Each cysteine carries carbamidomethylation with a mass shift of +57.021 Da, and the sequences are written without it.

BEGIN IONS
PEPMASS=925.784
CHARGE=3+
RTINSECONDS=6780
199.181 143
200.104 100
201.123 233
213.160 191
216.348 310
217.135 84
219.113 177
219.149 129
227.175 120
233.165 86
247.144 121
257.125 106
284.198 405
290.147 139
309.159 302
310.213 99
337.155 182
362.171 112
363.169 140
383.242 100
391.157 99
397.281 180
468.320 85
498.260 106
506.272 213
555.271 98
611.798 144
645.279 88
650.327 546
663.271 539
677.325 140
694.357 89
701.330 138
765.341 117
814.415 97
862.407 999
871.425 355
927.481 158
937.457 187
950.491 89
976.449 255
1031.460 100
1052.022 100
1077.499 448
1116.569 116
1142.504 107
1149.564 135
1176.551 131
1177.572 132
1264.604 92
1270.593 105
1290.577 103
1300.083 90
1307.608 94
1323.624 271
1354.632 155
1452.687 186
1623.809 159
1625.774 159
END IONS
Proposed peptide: [Delta:H(2)C(2)]-YFKPGMPFDLMVFVTNPDGSPAYR
Estimated confidence: 0.35
Not ruled out: other - 0.65
Peak annotations:
| m/z | ion |
|---|---|
| 506.272 | y4 |
| 650.327 | y6 +GS |
| 765.341 | y7 +D |
| 862.407 | y8 +P |
| 976.449 | y9 +N |
| 1077.499 | y10 +T |
| 1176.551 | y11 +V |
| 1323.624 | y12 +F |
| 337.155 | b2 +[Delta:H(2)C(2)]-YF |
| 611.798 | b10^2 |
| 677.325 | b11^2 +M |
| 1452.687 | b12 +V |
| 309.159 | a2 |

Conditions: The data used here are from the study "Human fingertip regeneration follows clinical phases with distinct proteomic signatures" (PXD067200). This sample is of Homo sapiens origin. Human fingertip amputations were treated with a silicone finger cap with a reservoir from which wound fluid was collected at regular intervals during regeneration. Wound fluid proteomes were profiled by gel-based LC-MS/MS to characterize four clinically defined regeneration phases (coagulation, hypergranulation, proliferation, epithelialization). Each wound fluid sample was separated on a gel and cut into several regions that were measured separately. Wound fluid proteins separated by gel; gel regions excised, reduced, alkylated, in-gel trypsin digested; retention time peptide standards spiked; nano-LC with trap column, 90 min gradient; Q Exactive HF data-dependent acquisition, label-free. Experimental condition: material: wound fluid; clinical group: fingertip amputation wound; treatment: silicone finger cap. Proteolytic enzyme: trypsin. Tandem mass spectra were obtained on Q Exactive HF.